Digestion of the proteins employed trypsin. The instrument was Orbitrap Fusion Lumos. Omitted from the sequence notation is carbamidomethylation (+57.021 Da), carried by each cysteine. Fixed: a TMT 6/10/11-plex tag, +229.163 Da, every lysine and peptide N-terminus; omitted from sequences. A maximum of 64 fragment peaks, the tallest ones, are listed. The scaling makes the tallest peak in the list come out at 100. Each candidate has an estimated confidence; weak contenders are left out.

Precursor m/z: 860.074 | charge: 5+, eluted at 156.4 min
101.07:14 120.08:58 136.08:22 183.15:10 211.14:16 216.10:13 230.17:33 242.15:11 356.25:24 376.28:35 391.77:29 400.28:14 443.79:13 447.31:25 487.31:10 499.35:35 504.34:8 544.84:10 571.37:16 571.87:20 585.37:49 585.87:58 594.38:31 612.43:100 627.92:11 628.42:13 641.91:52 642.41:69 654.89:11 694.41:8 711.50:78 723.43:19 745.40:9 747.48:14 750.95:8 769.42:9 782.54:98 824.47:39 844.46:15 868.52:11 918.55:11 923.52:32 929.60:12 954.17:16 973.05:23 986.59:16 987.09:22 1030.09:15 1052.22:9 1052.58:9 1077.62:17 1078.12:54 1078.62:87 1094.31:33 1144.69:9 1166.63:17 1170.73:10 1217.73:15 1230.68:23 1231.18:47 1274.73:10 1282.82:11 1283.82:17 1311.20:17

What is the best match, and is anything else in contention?
GLVLVAFSQYLQQCPFEDHVKLVNEVTEFAK, firm

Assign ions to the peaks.
376.28 (y1 +K), 447.31 (y2 +A), 594.38 (y3 +F), 723.43 (y4 +E), 824.47 (y5 +T), 1052.58 (y7 +EV), 1166.63 (y8 +N), 868.52 (y11^2+ +KLV), 986.59 (y13^2+ +HV), 1230.68 (y17^2+), 400.28 (b2 +GL), 499.35 (b3 +V), 612.43 (b4 +L), 711.50 (b5 +V), 782.54 (b6 +A), 929.60 (b7 +F), 1144.69 (b9 +SQ), 216.10 (internal SQ), 242.15 (internal LQ), 101.07 (imm Q), 120.08 (imm F), 136.08 (imm Y), 230.17 (intact tag), 987.09 (y13^2+ iso1), 1231.18 (y17^2+ iso1)

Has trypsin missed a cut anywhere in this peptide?
1, on the C-terminal side of K21.

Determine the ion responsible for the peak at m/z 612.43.
Identity of m/z 612.43: b4 - the first 4 residues (GLVL), charge 1+.

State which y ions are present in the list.
y1, y2, y3, y4, y5, y7, y8, y11, y13 and y17.

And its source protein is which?
Albumin (ALB, P49064), residues 45 to 75.